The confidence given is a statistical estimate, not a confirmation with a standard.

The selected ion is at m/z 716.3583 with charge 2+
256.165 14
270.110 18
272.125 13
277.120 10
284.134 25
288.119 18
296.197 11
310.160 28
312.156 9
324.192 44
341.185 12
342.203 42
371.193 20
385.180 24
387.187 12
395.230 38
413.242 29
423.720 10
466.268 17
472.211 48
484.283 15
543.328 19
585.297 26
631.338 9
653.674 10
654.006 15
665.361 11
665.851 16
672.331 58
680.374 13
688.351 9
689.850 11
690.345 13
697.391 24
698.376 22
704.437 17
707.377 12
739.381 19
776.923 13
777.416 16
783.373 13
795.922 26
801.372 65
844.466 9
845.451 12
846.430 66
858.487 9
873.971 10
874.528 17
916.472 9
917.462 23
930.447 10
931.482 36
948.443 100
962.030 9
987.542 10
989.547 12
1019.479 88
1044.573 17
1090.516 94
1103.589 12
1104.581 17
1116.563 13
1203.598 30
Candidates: {"EVIAAFESLSTAGH": "99%"}
Modifications: none | Formula: C63H98N16O22 | Monoisotopic mass: 1430.7042 Da | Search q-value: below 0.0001 | From protein: VOC domain-containing protein (MXAN_3575, Q1D6F8) | Location: 173-186 | Protein's organism: Myxococcus xanthus | Neutral mass: 1430.702 Da
Matched peaks:
y3: 284.134
y4: 385.180
y5: 472.211
y6: 585.297
y7: 672.331
y8: 801.372
y9: 948.443
y10: 1019.479
y11: 1090.516
y12: 1203.598
b3: 342.203
b4: 413.242
b5: 484.283
b6: 631.338
y8-H2O: 783.373
y9-H2O: 930.447
b3-H2O: 324.192
b4-H2O: 395.230
b5-H2O: 466.268
IAA internal: 256.165
FE internal: 277.120

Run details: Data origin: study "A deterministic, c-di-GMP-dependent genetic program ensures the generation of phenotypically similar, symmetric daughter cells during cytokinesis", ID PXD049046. Material from Myxococcus xanthus was analysed. Cells with biotin 100 µM and cephalexin 35 µg/ml for 4 h; RIPA lysis, streptavidin bead enrichment, on-bead trypsin digest, C18 desalting; nanoLC C18 40 min gradient, Orbitrap Exploris 480, data-dependent acquisition. Sample conditions: material: cells; treatment: biotin 100 µM and cephalexin 35 µg/ml; time: 4 h; medium: 1% CTT liquid medium; extract: streptavidin enrichment of biotinylated proteins, on-bead tryptic digest. Proteins were proteolysed with trypsin. Fragment spectra were generated by HCD and measured on Orbitrap Exploris 480.